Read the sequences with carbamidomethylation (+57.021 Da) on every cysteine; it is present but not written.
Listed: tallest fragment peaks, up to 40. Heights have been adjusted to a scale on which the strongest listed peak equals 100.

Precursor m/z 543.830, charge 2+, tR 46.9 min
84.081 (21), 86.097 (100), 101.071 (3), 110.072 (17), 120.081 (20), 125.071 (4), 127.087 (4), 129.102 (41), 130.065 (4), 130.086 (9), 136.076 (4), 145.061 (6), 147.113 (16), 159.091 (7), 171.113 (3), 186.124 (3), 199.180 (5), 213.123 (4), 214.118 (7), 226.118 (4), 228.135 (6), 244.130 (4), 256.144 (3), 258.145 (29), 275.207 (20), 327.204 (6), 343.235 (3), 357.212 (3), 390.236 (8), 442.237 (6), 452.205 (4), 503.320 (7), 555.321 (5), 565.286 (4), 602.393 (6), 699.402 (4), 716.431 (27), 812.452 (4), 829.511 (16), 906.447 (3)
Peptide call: SGLINVLDKK
Confidence in the match: 99%
Mods: none; Formula: C48H87N13O15; Calculated mass: 1085.6445 Da; Matched intensity: 77%; Cleavages seen: 8 of 9; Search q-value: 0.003; Source protein: C-type lectin domain-containing protein (DPMN_100975, A0A9D4LGP6); Residues: 20-29; Species: Dreissena polymorpha; Peptide ends: one end was not made by the enzyme
Ion assignments: 84.081 [immonium K-NH3]; 86.097 [immonium L/I]; 129.102 [y1-H2O]; 130.086 [y1-NH3]; 145.061 [b2]; 147.113 [y1]; 171.113 [int GL]; 186.124 [int NV-CO]; 214.118 [int NV]; 228.135 [int IN]; 244.130 [int DK]; 258.145 [b3]; 275.207 [y2]; 327.204 [int INV]; 357.212 [int LDK]; 390.236 [y3]; 503.320 [y4]; 602.393 [y5]; 699.402 [y6-NH3]; 716.431 [y6]; 812.452 [b8]; 829.511 [y7]

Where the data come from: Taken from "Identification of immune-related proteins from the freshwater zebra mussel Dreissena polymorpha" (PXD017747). Organism: Dreissena polymorpha. Proteins were subjected to digestion with trypsin. These spectra were measured on Q Exactive HF.